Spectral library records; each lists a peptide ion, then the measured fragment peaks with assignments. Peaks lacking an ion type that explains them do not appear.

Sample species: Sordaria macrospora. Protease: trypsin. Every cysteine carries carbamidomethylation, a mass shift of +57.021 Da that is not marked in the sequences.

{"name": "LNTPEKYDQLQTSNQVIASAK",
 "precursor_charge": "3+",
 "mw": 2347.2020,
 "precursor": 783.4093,
 "peak_list": [[171.077,2,"internal TS-H2O"],[188.103,4,"internal NT-CO"],[189.087,2,"internal TS"],[199.108,2,"internal TP"],[200.139,9,"a(2)"],[202.083,3,"internal SN"],[211.107,16,"b(2)-NH3"],[212.104,3,"internal QT-H2O"],[216.098,8,"internal NT"],[218.150,10,"y(2)"],[227.103,6,"internal PE"],[228.134,68,"b(2)"],[230.114,3,"internal QT"],[242.149,6,"internal QL"],[243.109,5,"internal NQ"],[244.092,4,"internal DQ"],[279.097,3,"internal YD"],[305.182,25,"y(3)"],[312.155,4,"b(3)-NH3"],[329.182,29,"b(3)"],[330.140,3,"internal SNQ"],[342.178,4,"internal NQV"],[355.197,11,"internal PEK"],[358.208,4,"y(4)-H2O"],[376.219,48,"y(4)"],[429.209,4,"internal SNQV"],[431.186,5,"internal QTSN"],[456.246,3,"internal TPEK"],[489.303,41,"y(5)"],[518.258,4,"internal PEKY"],[520.241,4,"internal YDQL"],[535.253,3,"internal KYDQ"],[537.259,3,"b(5)-H2O"],[588.373,21,"y(6)"],[593.297,3,"b(10)-NH3^2+"],[633.289,9,"internal PEKYD"],[699.400,6,"y(7)-NH3"],[716.436,13,"y(7)"],[761.347,20,"internal PEKYDQ"],[813.447,3,"y(8)-NH3"],[828.420,2,"b(7)-H2O"],[830.477,30,"y(8)"],[846.428,6,"b(7)"],[900.474,5,"y(9)-NH3"],[917.503,56,"y(9)"],[943.452,6,"b(8)-H2O"],[961.475,16,"b(8)"],[978.486,3,"b(17)-NH3^2+"],[1000.535,2,"y(10)-H2O"],[1001.525,7,"y(10)-NH3"],[1018.551,100,"y(10)"],[1052.526,5,"y(19)-NH3^2+"],[1071.504,13,"b(9)-H2O"],[1089.516,32,"b(9)"],[1101.567,2,"b(20)^2+"],[1128.594,16,"y(11)-H2O"],[1129.590,25,"y(11)-NH3"],[1146.610,33,"y(11)"],[1184.579,4,"b(10)-H2O"],[1185.593,6,"b(10)-NH3"],[1202.603,20,"b(10)"],[1259.676,6,"y(12)"],[1330.647,7,"b(11)"],[1370.725,2,"y(13)-NH3"],[2020.027,39,"y(18)"]]}
Conf.: 99%

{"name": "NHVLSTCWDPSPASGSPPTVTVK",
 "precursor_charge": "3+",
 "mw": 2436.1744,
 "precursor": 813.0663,
 "peak_list": [[167.082,2,"internal PS-H2O"],[169.097,17,"internal PA"],[185.092,13,"internal PS"],[213.086,2,"internal DP"],[235.082,6,"b(2)-NH3"],[238.118,6,"internal SPA-H2O"],[246.183,2,"y(2)"],[252.109,28,"b(2)"],[256.130,11,"internal SPA"],[262.086,2,"internal TC"],[278.149,1,"internal PPT-H2O"],[296.161,2,"internal PPT"],[300.118,2,"internal DPS"],[302.114,5,"internal WD"],[313.149,2,"internal PASG"],[333.165,2,"b(3)-H2O"],[334.152,4,"b(3)-NH3"],[347.228,8,"y(3)"],[351.177,38,"b(3)"],[353.181,2,"internal PSPA"],[371.231,2,"y(7)^2+"],[395.228,5,"internal PPTV"],[400.183,7,"internal PASGS"],[446.299,2,"y(4)"],[447.233,5,"b(4)-NH3"],[462.142,7,"internal CWD"],[464.261,28,"b(4)"],[496.277,2,"internal PPTVT"],[533.285,6,"b(5)-H2O"],[563.192,2,"internal TCWD"],[595.347,2,"internal PPTVTV"],[634.329,7,"b(6)-H2O"],[644.398,11,"y(6)"],[652.337,4,"b(6)"],[723.437,4,"y(7)-H2O"],[741.451,89,"y(7)"],[794.366,12,"b(7)-H2O"],[828.490,12,"y(8)"],[885.503,39,"y(9)"],[954.516,3,"y(10)-H2O"],[970.455,2,"a(8)"],[972.537,74,"y(10)"],[981.427,2,"b(8)-NH3"],[998.442,8,"b(8)"],[1025.556,2,"y(11)-H2O"],[1043.571,26,"y(11)"],[1095.464,4,"b(9)-H2O"],[1096.444,10,"b(9)-NH3"],[1113.477,80,"b(9)"],[1122.602,18,"y(12)-H2O"],[1140.625,100,"y(12)"],[1227.652,10,"y(13)"],[1279.543,11,"b(11)-H2O"],[1297.562,17,"b(11)"],[1298.555,19,"b(11) isotope"],[1307.681,3,"y(14)-NH3"],[1324.707,31,"y(14)"]]}
Conf.: 99%

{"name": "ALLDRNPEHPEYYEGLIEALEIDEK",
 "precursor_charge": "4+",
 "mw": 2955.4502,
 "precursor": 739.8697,
 "peak_list": [[227.102,2,"internal PE"],[243.134,8,"internal IE"],[258.145,4,"y(2)-H2O"],[276.156,7,"y(2)"],[296.160,2,"internal IEA-H2O"],[314.171,4,"internal IEA"],[358.161,1,"internal EID"],[390.166,2,"internal PEY"],[391.182,9,"y(3)"],[443.213,2,"internal EALE"],[504.266,11,"y(4)"],[615.300,4,"y(5)-H2O"],[633.308,16,"y(5)"],[682.272,1,"internal PEYYE"],[683.387,2,"b(6)"],[746.391,17,"y(6)"],[817.430,23,"y(7)"],[928.458,6,"y(8)-H2O"],[946.474,28,"y(8)"],[1018.537,2,"a(9)"],[1046.537,33,"b(9)"],[1059.555,6,"y(9)"],[1272.625,10,"b(11)"],[1407.702,4,"a(12)"],[1435.690,19,"b(12)"],[1570.764,6,"a(13)"],[1598.760,14,"b(13)"],[1699.804,2,"a(14)"],[1727.800,12,"b(14)"],[1756.830,2,"a(15)"],[1766.797,2,"b(15)-H2O"],[1784.823,100,"b(15)"],[1869.916,25,"a(16)"],[1879.896,4,"b(16)-H2O"],[1897.905,70,"b(16)"],[2010.984,10,"b(17)"],[2140.023,10,"b(18)"],[2211.071,5,"b(19)"]]}
Conf.: 99%

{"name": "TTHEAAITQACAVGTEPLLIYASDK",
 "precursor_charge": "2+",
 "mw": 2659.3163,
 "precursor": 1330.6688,
 "peak_list": [[183.150,3,"internal PL-CO"],[211.145,3,"internal PL"],[239.113,3,"internal TH"],[262.140,3,"y(2)"],[267.108,11,"internal HE"],[322.148,7,"b(3)-H2O"],[324.227,5,"internal PLL"],[340.159,19,"b(3)"],[349.170,16,"y(3)"],[409.182,5,"internal HEAA"],[420.211,23,"y(4)"],[469.204,36,"b(4)"],[512.240,3,"a(5)"],[540.238,44,"b(5)"],[583.272,79,"y(5)"],[593.266,7,"b(6)-H2O"],[611.276,100,"b(6)"],[696.358,53,"y(6)"],[706.346,4,"b(14)^2+"],[724.360,73,"b(7)"],[807.391,20,"b(8)-H2O"],[809.436,10,"y(7)"],[825.406,14,"b(8)"],[935.443,11,"b(9)-H2O"],[953.458,29,"b(9)"],[1019.579,73,"y(9)"],[1024.506,46,"b(10)"],[1148.606,16,"y(10)"],[1184.513,8,"b(11)"],[1185.516,10,"b(11) isotope"],[1255.552,15,"b(12)"],[1289.656,4,"y(12)-NH3"],[1306.677,57,"y(12)"],[1336.649,4,"b(13)-H2O"],[1354.645,45,"b(13)"],[1405.741,6,"y(13)"],[1476.782,8,"y(14)"],[1495.668,4,"b(15)-NH3"],[1512.684,5,"b(15)"],[1619.799,5,"y(15)-NH3"],[1636.803,36,"y(15)"],[1641.739,14,"b(16)"],[1707.818,17,"y(16)"],[1818.925,4,"y(17)-NH3"],[1835.899,24,"y(17)"],[1851.869,5,"b(18)"],[1936.967,74,"y(18)"],[1964.946,10,"b(19)"],[2050.074,28,"y(19)"],[2078.032,17,"b(20)"],[2121.063,20,"y(20)"],[2192.076,6,"y(21)"]]}
Conf.: 99%

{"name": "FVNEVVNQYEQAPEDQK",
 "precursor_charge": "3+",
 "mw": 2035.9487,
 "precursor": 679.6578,
 "peak_list": [[147.110,5,"y(1)"],[199.108,1,"internal PE-CO"],[199.144,1,"internal VV"],[214.118,8,"internal VN"],[216.097,2,"internal NE-CO"],[219.149,36,"a(2)"],[226.082,8,"internal NE-H2O"],[227.102,5,"internal PE"],[229.118,1,"internal EV"],[243.108,15,"internal NQ"],[244.092,18,"internal NE"],[247.144,12,"b(2)"],[257.160,8,"y(2)-H2O"],[258.145,16,"y(2)-NH3"],[265.120,2,"internal YE-CO"],[275.171,18,"y(2)"],[293.113,8,"internal YE"],[308.652,11,"y(5)^2+"],[325.150,5,"internal VNE-H2O"],[342.129,18,"internal PED"],[342.176,5,"internal VNQ"],[343.161,24,"internal VNE"],[361.190,9,"b(3)"],[390.200,12,"y(3)"],[403.157,2,"internal QYE-H2O"],[421.172,6,"internal QYE"],[442.228,8,"internal VNEV"],[462.235,2,"a(4)"],[470.186,10,"internal PEDQ"],[473.203,6,"b(4)-NH3"],[490.229,22,"b(4)"],[519.239,3,"y(4)"],[535.212,3,"internal NQYE"],[561.299,9,"a(5)"],[571.288,3,"b(5)-H2O"],[572.271,9,"b(5)-NH3"],[589.296,27,"b(5)"],[598.279,6,"y(5)-H2O"],[599.265,6,"y(5)-NH3"],[616.292,100,"y(5)"],[669.316,7,"y(6)-H2O"],[670.305,2,"y(6)-NH3"],[671.336,7,"b(6)-NH3"],[687.331,43,"y(6)"],[688.362,15,"b(6)"],[785.374,2,"b(7)-NH3"],[797.372,7,"y(7)-H2O"],[798.364,27,"y(7)-NH3"],[802.407,2,"b(7)"],[815.391,17,"y(7)"],[913.431,9,"b(8)-NH3"],[926.424,11,"y(8)-H2O"],[930.467,17,"b(8)"],[944.429,38,"y(8)"],[1107.489,22,"y(9)"],[1349.583,2,"y(11)"]]}
Conf.: 99%

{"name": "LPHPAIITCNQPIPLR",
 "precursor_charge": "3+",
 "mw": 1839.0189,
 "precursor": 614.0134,
 "peak_list": [[133.043,7,"C(cam) immonium"],[175.119,7,"y(1)"],[183.149,9,"a(2)"],[199.180,3,"internal II-CO"],[211.144,6,"b(2)"],[227.174,4,"internal II"],[235.119,7,"internal PH"],[243.109,2,"internal NQ"],[262.086,3,"internal TC"],[275.081,4,"internal CN"],[282.180,2,"internal PAI"],[306.155,1,"internal HPA"],[348.203,7,"b(3)"],[368.228,10,"y(3)-NH3"],[376.126,1,"internal TCN"],[385.255,35,"y(3)"],[419.238,5,"internal HPAI"],[498.338,5,"y(4)"],[516.292,6,"b(5)"],[578.370,1,"y(5)-NH3"],[595.393,100,"y(5)"],[601.380,1,"a(6)"],[629.377,18,"b(6)"],[706.424,7,"y(6)-NH3"],[714.464,2,"a(7)"],[723.447,3,"y(6)"],[742.459,15,"b(7)"],[820.472,3,"y(7)-NH3"],[825.493,8,"b(8)-H2O"],[837.495,7,"y(7)"],[843.497,5,"b(8)"],[980.497,1,"y(8)-NH3"],[997.519,1,"y(8)"],[1003.545,2,"b(9)"]]}
Conf.: 99%